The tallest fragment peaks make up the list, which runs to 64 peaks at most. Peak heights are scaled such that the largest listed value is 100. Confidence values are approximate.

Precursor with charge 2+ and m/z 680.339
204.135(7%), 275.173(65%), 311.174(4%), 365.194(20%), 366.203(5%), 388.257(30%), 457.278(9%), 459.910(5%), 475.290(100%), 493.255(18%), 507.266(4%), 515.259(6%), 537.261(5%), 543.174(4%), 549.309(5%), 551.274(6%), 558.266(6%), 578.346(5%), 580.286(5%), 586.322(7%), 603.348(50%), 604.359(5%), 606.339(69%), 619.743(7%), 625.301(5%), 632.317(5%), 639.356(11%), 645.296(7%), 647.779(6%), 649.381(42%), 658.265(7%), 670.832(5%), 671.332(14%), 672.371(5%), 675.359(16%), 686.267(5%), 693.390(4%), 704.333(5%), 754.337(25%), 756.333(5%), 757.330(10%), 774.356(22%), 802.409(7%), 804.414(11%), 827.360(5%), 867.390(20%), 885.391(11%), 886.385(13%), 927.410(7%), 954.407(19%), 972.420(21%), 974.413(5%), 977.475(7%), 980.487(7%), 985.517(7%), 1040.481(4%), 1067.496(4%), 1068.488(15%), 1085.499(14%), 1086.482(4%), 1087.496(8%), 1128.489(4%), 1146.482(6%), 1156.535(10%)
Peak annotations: y5 at 475.290; b6 at 606.339; y3 at 275.173; y6 at 603.348; y4 at 388.257; y7 at 754.337; b9 at 972.420; b8-H2O at 867.390; b4 at 365.194; b9-H2O at 954.407; b5 at 493.255; b10-NH3 at 1068.488; b10 at 1085.499; p-H2O 2+ at 671.332; b8 at 885.391; b7 at 757.330; b11 at 1156.535; y5-H2O at 457.278; y2 at 204.135; y6-NH3 at 586.322; y9-H2O at 977.475; y10-NH3 2+ at 558.266; a6 at 578.346; b10-H2O at 1067.496
Top candidate: GAVHQLC(triox)QSLAGK (confidence 90%)
Calculated monoisotopic mass: 1358.6612 Da
Explained intensity: 65%
Cleavages seen: 8 of 12
Taxon: Homo sapiens
Measured neutral mass: 1358.663 Da
Order not shown by the fragments: G1-H4, G12-K13

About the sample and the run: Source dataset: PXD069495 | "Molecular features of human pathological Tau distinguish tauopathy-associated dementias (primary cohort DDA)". This one is from Homo sapiens. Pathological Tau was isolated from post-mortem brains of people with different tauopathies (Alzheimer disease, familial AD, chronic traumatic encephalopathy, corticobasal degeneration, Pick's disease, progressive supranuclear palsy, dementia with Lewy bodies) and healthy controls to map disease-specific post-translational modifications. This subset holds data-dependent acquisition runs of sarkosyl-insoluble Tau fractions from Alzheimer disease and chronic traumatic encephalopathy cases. Recorded for this sample: material: cerebral cortex; clinical group: chronic traumatic encephalopathy; extract: sarkosyl-insoluble fraction. Proteins were cut into peptides with trypsin. Acquired on timsTOF Pro.